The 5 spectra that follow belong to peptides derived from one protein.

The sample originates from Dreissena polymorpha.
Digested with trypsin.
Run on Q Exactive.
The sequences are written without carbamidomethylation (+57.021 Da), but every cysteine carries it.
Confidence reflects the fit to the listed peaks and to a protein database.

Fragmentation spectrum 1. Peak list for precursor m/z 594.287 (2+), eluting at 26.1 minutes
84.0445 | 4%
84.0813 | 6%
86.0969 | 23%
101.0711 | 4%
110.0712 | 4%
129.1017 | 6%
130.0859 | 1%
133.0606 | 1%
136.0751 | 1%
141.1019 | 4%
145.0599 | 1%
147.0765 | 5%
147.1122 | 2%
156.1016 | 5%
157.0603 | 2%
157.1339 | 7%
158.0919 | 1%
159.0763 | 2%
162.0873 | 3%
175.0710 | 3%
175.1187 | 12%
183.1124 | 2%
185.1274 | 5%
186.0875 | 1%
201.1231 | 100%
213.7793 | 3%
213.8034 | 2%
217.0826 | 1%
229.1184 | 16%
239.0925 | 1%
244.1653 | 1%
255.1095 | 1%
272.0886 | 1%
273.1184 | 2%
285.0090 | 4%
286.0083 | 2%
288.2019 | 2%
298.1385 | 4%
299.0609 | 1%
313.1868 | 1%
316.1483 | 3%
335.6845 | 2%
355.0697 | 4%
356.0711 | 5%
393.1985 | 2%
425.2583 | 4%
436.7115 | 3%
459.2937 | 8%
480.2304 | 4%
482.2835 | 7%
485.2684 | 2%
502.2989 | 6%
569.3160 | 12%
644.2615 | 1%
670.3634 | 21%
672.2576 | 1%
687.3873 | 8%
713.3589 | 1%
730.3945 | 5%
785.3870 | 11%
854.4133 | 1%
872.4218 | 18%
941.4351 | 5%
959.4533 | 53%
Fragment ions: 175.12 y1; 288.20 y2; 425.26 y3; 482.28 y4; 569.32 y5; 670.36 y6; 335.68 y6²⁺; 785.39 y7; 393.20 y7²⁺; 872.42 y8; 436.71 y8²⁺; 959.45 y9; 480.23 y9²⁺; 229.12 b2; 316.15 b3; 158.09 y1-NH3; 854.41 y8-H2O; 941.44 y9-H2O; 298.14 b3-H2O; 201.12 a2; 145.06 internal SG; 147.08 internal SS-CO; 157.06 internal SS-H2O; 175.07 internal SS; 217.08 internal DT; 86.10 Imm-L/I; 110.07 Imm-H
Proposed sequence: DISSDTSGHLR - 0.99

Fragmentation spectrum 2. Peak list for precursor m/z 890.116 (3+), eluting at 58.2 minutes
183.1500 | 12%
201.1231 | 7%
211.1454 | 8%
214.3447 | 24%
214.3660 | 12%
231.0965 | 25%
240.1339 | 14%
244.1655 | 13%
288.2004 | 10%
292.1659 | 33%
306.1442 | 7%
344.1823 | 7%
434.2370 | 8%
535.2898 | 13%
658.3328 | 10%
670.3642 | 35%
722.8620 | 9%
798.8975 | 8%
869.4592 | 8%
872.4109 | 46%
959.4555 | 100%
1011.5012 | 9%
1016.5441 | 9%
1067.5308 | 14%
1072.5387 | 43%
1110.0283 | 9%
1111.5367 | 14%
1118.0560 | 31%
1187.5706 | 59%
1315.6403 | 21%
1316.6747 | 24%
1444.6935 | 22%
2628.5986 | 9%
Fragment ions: 288.20 y2; 670.36 y6; 872.41 y8; 959.46 y9; 1072.54 y10; 1187.57 y11; 1315.64 y12; 658.33 y12²⁺; 1444.69 y13; 722.86 y13²⁺; 1067.53 y19²⁺; 1118.06 y20²⁺; 306.14 b3; 434.24 b4; 535.29 b5; 1111.54 b10; 798.90 b14²⁺; 201.12 internal IS; 292.17 internal YK
Proposed sequence: AAYKTLFNSDIEKDISSDTSGHLR - 0.99

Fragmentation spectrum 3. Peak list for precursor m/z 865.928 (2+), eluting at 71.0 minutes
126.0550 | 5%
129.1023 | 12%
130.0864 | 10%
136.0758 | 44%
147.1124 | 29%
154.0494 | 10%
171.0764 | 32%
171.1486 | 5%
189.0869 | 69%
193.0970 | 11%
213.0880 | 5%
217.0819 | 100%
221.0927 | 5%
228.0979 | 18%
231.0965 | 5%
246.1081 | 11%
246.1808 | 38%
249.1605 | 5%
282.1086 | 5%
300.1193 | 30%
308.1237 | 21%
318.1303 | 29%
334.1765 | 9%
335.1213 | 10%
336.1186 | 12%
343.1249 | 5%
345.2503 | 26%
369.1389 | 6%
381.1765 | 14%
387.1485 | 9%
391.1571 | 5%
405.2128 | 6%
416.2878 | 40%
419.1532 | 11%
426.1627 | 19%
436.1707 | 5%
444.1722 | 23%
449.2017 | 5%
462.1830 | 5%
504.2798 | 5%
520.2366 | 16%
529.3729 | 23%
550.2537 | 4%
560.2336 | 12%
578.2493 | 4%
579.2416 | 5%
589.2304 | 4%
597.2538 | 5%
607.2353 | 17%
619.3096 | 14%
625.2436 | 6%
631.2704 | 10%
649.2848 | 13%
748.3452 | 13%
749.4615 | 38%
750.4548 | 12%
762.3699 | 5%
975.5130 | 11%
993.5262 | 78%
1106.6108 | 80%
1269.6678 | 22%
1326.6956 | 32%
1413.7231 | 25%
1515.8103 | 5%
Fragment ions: 147.11 y1; 246.18 y2; 345.25 y3; 416.29 y4; 529.37 y5; 749.46 y7; 993.53 y9; 1106.61 y10; 1269.67 y11; 1326.70 y12; 1413.72 y13; 217.08 b2; 318.13 b3; 462.18 b5; 625.24 b6; 129.10 y1-H2O; 130.09 y1-NH3; 975.51 y9-H2O; 300.12 b3-H2O; 387.15 b4-H2O; 444.17 b5-H2O; 607.24 b6-H2O; 189.09 a2; 597.25 a6; 193.10 internal GY-CO; 213.09 internal ET-H2O; 221.09 internal GY; 228.10 internal TSG-H2O; 231.10 internal ET; 246.11 internal TSG; 308.12 internal SGY; 334.18 internal GYL; 336.12 internal DGY; 405.21 internal GYLA; 449.20 internal DGYL; 136.08 Imm-Y
Proposed sequence: SETSGYLEDGYLAVVK - 0.99

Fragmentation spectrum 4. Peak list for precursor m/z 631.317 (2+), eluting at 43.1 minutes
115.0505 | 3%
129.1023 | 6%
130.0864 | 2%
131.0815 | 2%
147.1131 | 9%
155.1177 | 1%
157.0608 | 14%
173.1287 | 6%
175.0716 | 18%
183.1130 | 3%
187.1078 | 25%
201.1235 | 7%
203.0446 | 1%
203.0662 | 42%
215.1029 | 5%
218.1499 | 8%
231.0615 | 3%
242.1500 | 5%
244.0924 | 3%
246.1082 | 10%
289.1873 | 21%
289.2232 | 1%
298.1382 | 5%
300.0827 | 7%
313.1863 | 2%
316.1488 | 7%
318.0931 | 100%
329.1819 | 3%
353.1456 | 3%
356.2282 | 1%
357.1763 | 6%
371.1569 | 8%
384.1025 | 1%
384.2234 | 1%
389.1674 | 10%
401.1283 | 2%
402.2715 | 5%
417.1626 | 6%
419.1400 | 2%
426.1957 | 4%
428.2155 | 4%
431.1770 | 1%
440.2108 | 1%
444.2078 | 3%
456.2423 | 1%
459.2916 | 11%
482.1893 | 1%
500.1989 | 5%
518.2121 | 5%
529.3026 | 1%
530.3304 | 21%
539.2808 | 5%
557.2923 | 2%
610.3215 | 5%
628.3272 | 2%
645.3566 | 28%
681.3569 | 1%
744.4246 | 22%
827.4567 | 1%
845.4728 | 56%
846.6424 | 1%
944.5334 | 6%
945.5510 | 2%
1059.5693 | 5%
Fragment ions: 147.11 y1; 218.15 y2; 289.19 y3; 402.27 y4; 459.29 y5; 530.33 y6; 645.36 y7; 744.42 y8; 845.47 y9; 944.53 y10; 1059.57 y11; 203.07 b2; 318.09 b3; 417.16 b4; 518.21 b5; 129.10 y1-H2O; 130.09 y1-NH3; 201.12 y2-NH3; 628.33 y7-NH3; 827.46 y9-H2O; 300.08 b3-H2O; 500.20 b5-H2O; 175.07 a2; 389.17 a4; 187.11 internal DV-CO; 215.10 internal DV; 231.06 internal DD; 242.15 internal AGL; 244.09 internal DAG; 298.14 internal DVT-H2O; 313.19 internal AGLA; 316.15 internal DVT; 357.18 internal DAGL; 431.18 internal DDVT
Proposed sequence: SDDVTVDAGLAAK - 0.99

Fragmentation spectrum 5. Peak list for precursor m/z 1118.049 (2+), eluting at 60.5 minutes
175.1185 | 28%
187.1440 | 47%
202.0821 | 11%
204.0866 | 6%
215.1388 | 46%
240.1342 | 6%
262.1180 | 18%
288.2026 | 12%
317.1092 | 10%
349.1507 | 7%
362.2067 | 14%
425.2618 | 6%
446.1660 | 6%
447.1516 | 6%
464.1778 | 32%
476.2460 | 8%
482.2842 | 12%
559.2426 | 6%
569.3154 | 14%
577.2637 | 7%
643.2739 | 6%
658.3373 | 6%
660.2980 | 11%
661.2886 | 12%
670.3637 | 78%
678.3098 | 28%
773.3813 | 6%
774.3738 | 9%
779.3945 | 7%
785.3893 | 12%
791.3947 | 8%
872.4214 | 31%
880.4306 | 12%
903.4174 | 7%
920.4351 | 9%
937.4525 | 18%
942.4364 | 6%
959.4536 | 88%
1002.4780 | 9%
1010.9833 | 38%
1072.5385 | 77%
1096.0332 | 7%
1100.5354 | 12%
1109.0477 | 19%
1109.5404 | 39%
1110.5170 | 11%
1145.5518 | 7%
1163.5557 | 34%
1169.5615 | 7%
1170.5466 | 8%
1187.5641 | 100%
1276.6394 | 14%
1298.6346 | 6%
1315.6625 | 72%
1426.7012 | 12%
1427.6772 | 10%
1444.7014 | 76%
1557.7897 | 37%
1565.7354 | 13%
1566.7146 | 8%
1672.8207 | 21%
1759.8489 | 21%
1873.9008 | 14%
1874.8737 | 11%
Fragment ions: 175.12 y1; 288.20 y2; 425.26 y3; 482.28 y4; 569.32 y5; 670.36 y6; 785.39 y7; 872.42 y8; 959.45 y9; 1072.54 y10; 1187.56 y11; 1315.66 y12; 658.34 y12²⁺; 1444.70 y13; 1557.79 y14; 779.39 y14²⁺; 1672.82 y15; 1759.85 y16; 880.43 y16²⁺; 1873.90 y17; 937.45 y17²⁺; 1010.98 y18²⁺; 215.14 b2; 362.21 b3; 476.25 b4; 678.31 b6; 791.39 b7; 920.44 b8; 1163.56 b10; 1276.64 b11; 1565.74 b14; 942.44 y9-NH3; 1169.56 y11-H2O; 1170.55 y11-NH3; 1298.63 y12-NH3; 1426.70 y13-H2O; 1427.68 y13-NH3; 1002.48 y18-NH3²⁺; 660.30 b6-H2O; 661.29 b6-NH3; 773.38 b7-H2O; 774.37 b7-NH3; 903.42 b8-NH3; 1145.55 b10-H2O; 187.14 a2; 1109.05 prec-H2O²⁺; 1109.54 prec-NH3²⁺; 202.08 internal NS; 262.12 internal FN; 317.11 internal NSD; 349.15 internal FNS; 464.18 internal FNSD
Proposed sequence: TLFNSDIEKDISSDTSGHLR - 0.99

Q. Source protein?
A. Annexin (DPMN_098065, A0A9D4R6A9).

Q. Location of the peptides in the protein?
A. AAYKTLFNSDIEKDISSDTSGHLR (136-159), TLFNSDIEKDISSDTSGHLR (140-159), DISSDTSGHLR (149-159), SDDVTVDAGLAAK (171-183), SETSGYLEDGYLAVVK (236-251).

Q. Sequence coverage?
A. Covered: 53 of 328 residues = 16%.